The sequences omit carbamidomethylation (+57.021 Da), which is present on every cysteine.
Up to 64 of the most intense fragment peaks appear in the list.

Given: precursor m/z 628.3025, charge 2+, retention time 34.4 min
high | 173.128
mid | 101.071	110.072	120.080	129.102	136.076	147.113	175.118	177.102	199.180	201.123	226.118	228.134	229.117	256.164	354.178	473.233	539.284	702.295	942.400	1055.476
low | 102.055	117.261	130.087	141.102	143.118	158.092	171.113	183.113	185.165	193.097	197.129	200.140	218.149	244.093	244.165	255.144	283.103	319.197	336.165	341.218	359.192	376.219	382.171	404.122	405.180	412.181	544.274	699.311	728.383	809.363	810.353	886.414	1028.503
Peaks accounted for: 147.11 = y1 +K, 218.15 = y2 +A, 319.20 = y3 +T, 376.22 = y4 +G, 539.28 = y5 +Y, 699.31 = y6 +C, 942.40 = y8 +DQ, 1055.48 = y9 +I, 201.12 = b2 +SI, 129.10 = y1-H2O, 130.09 = y1-NH3, 200.14 = y2-H2O, 359.19 = y4-NH3, 809.36 = y7-H2O, 810.35 = y7-NH3, 405.18 = y7-H2O^2+, 183.11 = b2-H2O, 173.13 = a2, 229.12 = internal-ID, 244.09 = internal-DQ, 404.12 = internal-DQC, 101.07 = immonium Q, 136.08 = immonium Y
Peptide matches: {"SIIDQCYGTAK": "99%"}
Molecular formula: C53H86N14O19S | Order taken from the database: S1-I2, D4-Q5

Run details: Proteolysis: trypsin. Recorded with HCD fragmentation (instrument: Q Exactive HF).